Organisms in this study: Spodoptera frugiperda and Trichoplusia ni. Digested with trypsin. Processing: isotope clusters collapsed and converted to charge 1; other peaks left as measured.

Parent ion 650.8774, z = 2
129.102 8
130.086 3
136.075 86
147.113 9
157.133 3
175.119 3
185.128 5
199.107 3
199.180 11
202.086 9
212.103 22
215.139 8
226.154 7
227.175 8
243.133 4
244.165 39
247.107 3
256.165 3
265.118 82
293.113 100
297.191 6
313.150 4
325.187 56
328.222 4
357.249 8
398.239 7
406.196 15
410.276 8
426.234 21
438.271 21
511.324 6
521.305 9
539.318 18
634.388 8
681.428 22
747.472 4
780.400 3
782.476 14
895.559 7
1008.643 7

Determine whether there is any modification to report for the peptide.
No, none.

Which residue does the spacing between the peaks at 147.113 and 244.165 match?
Gap: 97.052 | Match: proline (P) | Residue mass: 97.053

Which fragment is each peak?
m/z 293.11: b2
m/z 136.08: immonium Y
m/z 265.12: a2
m/z 325.19: internal PNI
m/z 244.17: y2
m/z 212.10: internal PN
m/z 681.43: y6
m/z 438.27: internal PNII
m/z 426.23: internal LTPN
m/z 406.20: b3
m/z 782.48: y7
m/z 199.18: internal LL-CO
m/z 147.11: y1
m/z 215.14: internal LT
m/z 357.25: y3
m/z 129.10: y1-H2O
m/z 227.18: internal LL
m/z 1008.64: y9
m/z 226.15: y2-H2O
m/z 895.56: y8
m/z 243.13: internal EL
m/z 313.15: internal TPN
m/z 328.22: internal LLT
m/z 130.09: y1-NH3
m/z 199.11: internal TP

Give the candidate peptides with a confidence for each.
YELLTPNIIPK (confidence 99%)

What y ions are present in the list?
y1, y2, y3, y6, y7, y8 and y9.

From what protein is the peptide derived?
LOW QUALITY PROTEIN: myosin heavy chain, non-muscle (LOC118264677, A0A9R0E7Q1, Spodoptera frugiperda), residues 725 to 735 (shared; other genes: 2).